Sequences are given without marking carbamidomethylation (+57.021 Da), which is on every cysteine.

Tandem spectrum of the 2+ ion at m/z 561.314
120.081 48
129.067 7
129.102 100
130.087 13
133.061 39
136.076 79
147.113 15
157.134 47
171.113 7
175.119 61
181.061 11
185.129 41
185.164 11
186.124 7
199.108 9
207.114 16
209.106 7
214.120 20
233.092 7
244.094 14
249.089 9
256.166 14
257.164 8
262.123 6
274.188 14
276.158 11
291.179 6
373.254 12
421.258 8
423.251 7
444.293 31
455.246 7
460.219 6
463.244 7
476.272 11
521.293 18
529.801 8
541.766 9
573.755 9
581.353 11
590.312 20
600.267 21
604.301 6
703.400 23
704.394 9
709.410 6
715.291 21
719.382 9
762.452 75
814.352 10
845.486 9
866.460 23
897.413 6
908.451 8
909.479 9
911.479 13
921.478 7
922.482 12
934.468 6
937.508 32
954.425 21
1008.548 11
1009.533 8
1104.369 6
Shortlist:
1. LAAYINSIEK (prob. 0.99)
Modifications: none; Chemical formula: C51H84N12O16; Calculated monoisotopic mass: 1120.6128 Da; Share of listed intensity explained: 38%; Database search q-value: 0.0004; Observed mass: 1120.613 Da
Peak annotations: 129.102 is y1-H2O, 130.087 is y1-NH3, 136.076 is imm(Y), 147.113 is y1, 157.134 is a2, 185.129 is b2, 256.166 is b3, 276.158 is y2, 476.272 is y4, 590.312 is y5, 703.400 is y6, 866.460 is y7, 937.508 is y8, 1008.548 is y9

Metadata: The protease here was trypsin. Note that the instrument was Q Exactive HF.